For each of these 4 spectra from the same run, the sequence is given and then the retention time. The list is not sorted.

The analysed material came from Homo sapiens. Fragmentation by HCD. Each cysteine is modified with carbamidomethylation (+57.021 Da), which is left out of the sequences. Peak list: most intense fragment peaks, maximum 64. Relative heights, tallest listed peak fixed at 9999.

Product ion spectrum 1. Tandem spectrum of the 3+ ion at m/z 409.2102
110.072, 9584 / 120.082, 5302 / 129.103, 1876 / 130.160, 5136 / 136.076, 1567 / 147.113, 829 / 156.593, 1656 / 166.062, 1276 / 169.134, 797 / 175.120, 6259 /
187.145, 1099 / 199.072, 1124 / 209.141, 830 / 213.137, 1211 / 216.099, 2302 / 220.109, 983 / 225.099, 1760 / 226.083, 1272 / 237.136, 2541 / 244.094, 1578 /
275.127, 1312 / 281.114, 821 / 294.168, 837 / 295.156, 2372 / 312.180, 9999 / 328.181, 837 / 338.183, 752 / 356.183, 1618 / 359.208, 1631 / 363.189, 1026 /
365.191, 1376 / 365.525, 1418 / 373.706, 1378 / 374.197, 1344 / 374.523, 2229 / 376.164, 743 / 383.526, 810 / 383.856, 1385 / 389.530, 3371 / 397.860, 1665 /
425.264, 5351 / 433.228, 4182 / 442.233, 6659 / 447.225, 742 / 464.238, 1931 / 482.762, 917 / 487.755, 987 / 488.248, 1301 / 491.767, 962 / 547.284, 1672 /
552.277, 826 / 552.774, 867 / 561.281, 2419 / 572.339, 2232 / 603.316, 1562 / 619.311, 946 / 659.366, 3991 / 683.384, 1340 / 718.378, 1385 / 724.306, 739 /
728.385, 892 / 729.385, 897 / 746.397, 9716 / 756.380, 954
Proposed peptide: NEVHSSFIHR, confident
Assignments:
- y2, 312.180
- y6, 746.397
- immonium H, 110.072
- y7²⁺, 442.233
- y1, 175.120
- y3, 425.264
- immonium F, 120.082
- y7-H2O²⁺, 433.228
- y5, 659.366
- int(VH), 237.136
- y2-NH3, 295.156
- a2, 216.099
- y4, 572.339
- int(HS), 225.099
- y9-H2O²⁺, 547.284
- y2²⁺, 156.593
- b2, 244.094
- y6²⁺, 373.706
- y6-NH3²⁺, 365.191
- b5-H2O²⁺, 275.127
- b2-H2O, 226.083
- y3²⁺, 213.137
- y8²⁺, 491.767
- y8-H2O²⁺, 482.762
- y6-H2O, 728.385
- y2-H2O, 294.168
- y8³⁺, 328.181
- int(VH-CO), 209.141
RT: 24.3 min

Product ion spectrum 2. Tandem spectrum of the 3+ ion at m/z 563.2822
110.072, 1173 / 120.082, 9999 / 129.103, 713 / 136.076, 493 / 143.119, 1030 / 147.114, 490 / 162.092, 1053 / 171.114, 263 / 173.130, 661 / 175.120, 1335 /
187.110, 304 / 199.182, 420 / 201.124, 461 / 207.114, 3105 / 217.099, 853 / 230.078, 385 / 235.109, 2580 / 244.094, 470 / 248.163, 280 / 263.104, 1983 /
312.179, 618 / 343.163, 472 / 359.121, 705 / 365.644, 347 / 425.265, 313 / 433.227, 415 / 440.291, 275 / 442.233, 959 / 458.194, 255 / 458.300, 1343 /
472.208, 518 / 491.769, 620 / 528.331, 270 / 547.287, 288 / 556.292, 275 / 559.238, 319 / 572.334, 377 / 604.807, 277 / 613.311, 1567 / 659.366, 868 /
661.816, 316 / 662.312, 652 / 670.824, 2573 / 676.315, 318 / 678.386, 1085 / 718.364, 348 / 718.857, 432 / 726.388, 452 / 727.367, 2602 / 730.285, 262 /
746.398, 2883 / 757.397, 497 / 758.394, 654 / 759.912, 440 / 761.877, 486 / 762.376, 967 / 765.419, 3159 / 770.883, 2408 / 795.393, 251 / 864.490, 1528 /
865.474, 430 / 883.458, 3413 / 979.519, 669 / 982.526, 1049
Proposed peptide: FSLDNEVHSSFIHR, confident
Assignments:
- immonium F, 120.082
- y7, 883.458
- a2, 207.114
- y6, 746.398
- y12²⁺, 727.367
- b2, 235.109
- y11²⁺, 670.824
- y13²⁺, 770.883
- y10²⁺, 613.311
- y1, 175.120
- immonium H, 110.072
- y8, 982.526
- y13-NH3²⁺, 762.376
- y7²⁺, 442.233
- y5, 659.366
- b2-H2O, 217.099
- int(DNE), 359.121
- int(SL-CO), 173.130
- y11-NH3²⁺, 662.312
- y8²⁺, 491.769
- y2, 312.179
- int(LDNE), 472.208
- y13-H2O²⁺, 761.877
- int(LDN), 343.163
- int(NE), 244.094
- int(SL), 201.124
- y12-NH3²⁺, 718.857
- y7-H2O²⁺, 433.227
- int(DN), 230.078
- y4, 572.334
- y12-H2O²⁺, 718.364
- y11-H2O²⁺, 661.816
- y3, 425.265
- y9-H2O²⁺, 547.287
- y9²⁺, 556.292
- int(DNEV), 458.194
RT: 41.5 min

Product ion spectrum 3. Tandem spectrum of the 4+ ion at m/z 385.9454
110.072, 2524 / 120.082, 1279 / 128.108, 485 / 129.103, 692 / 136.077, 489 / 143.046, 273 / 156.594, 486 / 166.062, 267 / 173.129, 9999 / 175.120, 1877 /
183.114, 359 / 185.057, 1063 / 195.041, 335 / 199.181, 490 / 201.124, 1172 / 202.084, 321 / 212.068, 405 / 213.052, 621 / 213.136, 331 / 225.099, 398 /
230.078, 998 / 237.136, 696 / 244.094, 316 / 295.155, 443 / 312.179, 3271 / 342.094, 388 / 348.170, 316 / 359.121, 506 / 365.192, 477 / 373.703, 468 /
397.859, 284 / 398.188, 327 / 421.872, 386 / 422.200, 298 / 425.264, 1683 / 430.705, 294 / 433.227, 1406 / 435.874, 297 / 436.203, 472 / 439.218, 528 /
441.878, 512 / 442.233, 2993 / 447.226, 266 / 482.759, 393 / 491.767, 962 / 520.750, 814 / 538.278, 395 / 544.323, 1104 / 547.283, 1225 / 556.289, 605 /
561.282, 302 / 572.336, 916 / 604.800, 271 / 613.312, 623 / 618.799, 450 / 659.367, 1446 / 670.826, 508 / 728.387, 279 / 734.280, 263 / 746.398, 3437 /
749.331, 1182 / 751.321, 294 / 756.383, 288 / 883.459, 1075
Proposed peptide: SLDNEVHSSFIHR, confident
Assignments:
- a2, 173.129
- y6, 746.398
- y2, 312.179
- y7²⁺, 442.233
- immonium H, 110.072
- y1, 175.120
- y3, 425.264
- y5, 659.367
- y7-H2O²⁺, 433.227
- immonium F, 120.082
- y9-H2O²⁺, 547.283
- b2, 201.124
- y7, 883.459
- int(DN), 230.078
- y8²⁺, 491.767
- y4, 572.336
- int(VH), 237.136
- y10²⁺, 613.312
- y9²⁺, 556.289
- y11²⁺, 670.826
- int(DNE), 359.121
- y2²⁺, 156.594
- y6-NH3²⁺, 365.192
- y6²⁺, 373.703
- y7³⁺, 295.155
- int(HS), 225.099
- y8-H2O²⁺, 482.759
- b2-H2O, 183.114
- y3²⁺, 213.136
- b7²⁺, 398.188
- int(DN-CO), 202.084
- int(NE), 244.094
- y6-H2O, 728.387
- y10-NH3²⁺, 604.800
RT: 33.0 min

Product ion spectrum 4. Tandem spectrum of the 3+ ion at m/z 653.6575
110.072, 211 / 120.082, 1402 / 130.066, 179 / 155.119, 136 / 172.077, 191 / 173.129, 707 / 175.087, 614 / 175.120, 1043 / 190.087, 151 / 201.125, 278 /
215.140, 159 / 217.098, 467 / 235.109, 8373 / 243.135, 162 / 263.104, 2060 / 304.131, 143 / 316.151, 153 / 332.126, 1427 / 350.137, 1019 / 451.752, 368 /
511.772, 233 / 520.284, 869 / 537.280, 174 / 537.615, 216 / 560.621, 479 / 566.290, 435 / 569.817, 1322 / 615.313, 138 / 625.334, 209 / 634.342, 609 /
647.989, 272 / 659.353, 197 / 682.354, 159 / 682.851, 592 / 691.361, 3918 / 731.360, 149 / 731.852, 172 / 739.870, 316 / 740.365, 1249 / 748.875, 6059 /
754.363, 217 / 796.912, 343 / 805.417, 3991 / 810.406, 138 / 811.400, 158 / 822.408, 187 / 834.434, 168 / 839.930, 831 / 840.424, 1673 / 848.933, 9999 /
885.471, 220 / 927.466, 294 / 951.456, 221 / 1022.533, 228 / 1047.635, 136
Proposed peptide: DFSLDNEVHSSFIHRR, confident
Assignments:
- y14²⁺, 848.933
- a2, 235.109
- y12²⁺, 748.875
- y13²⁺, 805.417
- y11²⁺, 691.361
- b2, 263.104
- y14-NH3²⁺, 840.424
- b3-H2O, 332.126
- immonium F, 120.082
- y9²⁺, 569.817
- y12-NH3²⁺, 740.365
- y1, 175.120
- b3, 350.137
- y8²⁺, 520.284
- y14-H2O²⁺, 839.930
- int(SL-CO), 173.129
- y10²⁺, 634.342
- y11-NH3²⁺, 682.851
- y14³⁺, 566.290
- y7²⁺, 451.752
- y12-H2O²⁺, 739.870
- int(SL), 201.125
- y8-NH3²⁺, 511.772
- y8-NH3, 1022.533
- y7-NH3, 885.471
- y13³⁺ 13C, 537.615
- immonium H, 110.072
- y10-H2O²⁺, 625.334
- y13³⁺, 537.280
- y11-H2O²⁺, 682.354
- int(SLD), 316.151
- y15³⁺, 615.313
RT: 40.8 min